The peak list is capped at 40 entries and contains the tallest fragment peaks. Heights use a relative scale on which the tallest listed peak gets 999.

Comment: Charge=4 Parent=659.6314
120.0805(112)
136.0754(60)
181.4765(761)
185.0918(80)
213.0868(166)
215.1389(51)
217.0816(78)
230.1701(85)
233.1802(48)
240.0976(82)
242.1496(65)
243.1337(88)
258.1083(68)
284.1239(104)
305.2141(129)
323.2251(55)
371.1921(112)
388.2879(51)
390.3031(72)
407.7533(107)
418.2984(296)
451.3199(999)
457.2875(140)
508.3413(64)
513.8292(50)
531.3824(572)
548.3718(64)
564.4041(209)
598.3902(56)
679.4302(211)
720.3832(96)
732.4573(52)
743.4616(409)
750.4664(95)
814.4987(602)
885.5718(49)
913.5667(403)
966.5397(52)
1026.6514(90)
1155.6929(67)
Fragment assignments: y1 +K[+304.2071] = 451.3199, y2 +I = 564.4041, y3 +D = 679.4302, y4 +A = 750.4664, y6 +SE = 966.5397, b1 +[+304.2071]-L = 418.2984, b2 +L = 531.3824, b4 +PD = 743.4616, b5 +A = 814.4987, b6 +V = 913.5667, b7 +L = 1026.6514, b8 +E = 1155.6929, y4-H2O = 732.4573, a1 = 390.3031, a6 = 885.5718, int PD-CO = 185.0918, int PD = 213.0868, int LT = 215.1389, int SE = 217.0816, int EQ-H2O = 240.0976, int QL = 242.1496, int LE = 243.1337, int EQ = 258.1083, int PDA = 284.1239, int LEQ = 371.1921, tag ion = 305.2141
Possible peptides: {"[+304.2071]-LLPDAVLEQLTTASEADIK[+304.2071]": "high"}
Modified residues: a TMTpro tag on the N-terminus and a TMTpro tag on K19 | Formula: C105[13C]14H201N23[15N]4O38 | Theoretical neutral mass: 2634.4977 Da | Precursor error: -0.5 ppm | Matched intensity: 75% | Backbone bonds with an ion: 12 of 18 | Taxon: Mus musculus | Residues whose order the peaks leave open: P3-D4, Q9-A13, S14-E15

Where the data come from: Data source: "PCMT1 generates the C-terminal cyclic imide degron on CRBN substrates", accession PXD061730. Species in the dataset: Homo sapiens and Mus musculus. Conditions of this sample: run type: fraction series; material: hippocampus; tmt channels: wild type and Crbn knockout mice (4 each); fraction: 14. The protein sample was treated with trypsin for digestion. The spectra come from Orbitrap Eclipse, and fragmentation was by HCD.